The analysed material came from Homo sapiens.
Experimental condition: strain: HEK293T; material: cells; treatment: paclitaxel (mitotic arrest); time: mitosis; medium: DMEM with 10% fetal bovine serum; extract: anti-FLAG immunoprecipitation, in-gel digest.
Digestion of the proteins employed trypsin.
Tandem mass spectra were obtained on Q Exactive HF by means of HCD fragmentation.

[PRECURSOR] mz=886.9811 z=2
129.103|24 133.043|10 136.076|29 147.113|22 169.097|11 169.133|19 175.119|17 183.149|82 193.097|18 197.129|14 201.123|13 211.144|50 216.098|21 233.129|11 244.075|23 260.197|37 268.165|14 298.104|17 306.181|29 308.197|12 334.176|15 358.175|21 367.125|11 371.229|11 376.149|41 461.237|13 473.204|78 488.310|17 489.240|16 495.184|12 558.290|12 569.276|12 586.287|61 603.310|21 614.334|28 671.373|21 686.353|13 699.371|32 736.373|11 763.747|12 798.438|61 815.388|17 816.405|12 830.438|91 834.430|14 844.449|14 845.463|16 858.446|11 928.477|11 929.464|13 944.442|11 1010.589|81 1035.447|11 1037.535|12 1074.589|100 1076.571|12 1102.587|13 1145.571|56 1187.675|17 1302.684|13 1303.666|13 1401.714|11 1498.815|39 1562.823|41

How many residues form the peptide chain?
Residue count: 16.

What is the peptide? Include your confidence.
#1 LPPYDIPGM(+15.99)VSVVELK (0.99)

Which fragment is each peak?
- y1-H2O, 129.10
- imm(Y), 136.08
- y1, 147.11
- a2, 183.15
- b2, 211.14
- y2, 260.20
- internal IPG, 268.17
- b3, 308.20
- internal PPY, 358.18
- y3-H2O, 371.23
- internal PYD, 376.15
- internal PPYD, 473.20
- y4, 488.31
- a5, 558.29
- b5, 586.29
- a6, 671.37
- b6, 699.37
- y15-CH4SO^2, 798.44
- y15^2, 830.44
- y10-CH4SO, 1010.59
- y10, 1074.59
- y11, 1187.68
- y14-CH4SO, 1498.82
- y14, 1562.82

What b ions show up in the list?
b2, b3, b5 and b6.

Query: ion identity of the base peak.
The peak at m/z 1074.589 is the ion y10, which here means the last 10 residues (PGMVSVVELK), charge 1+.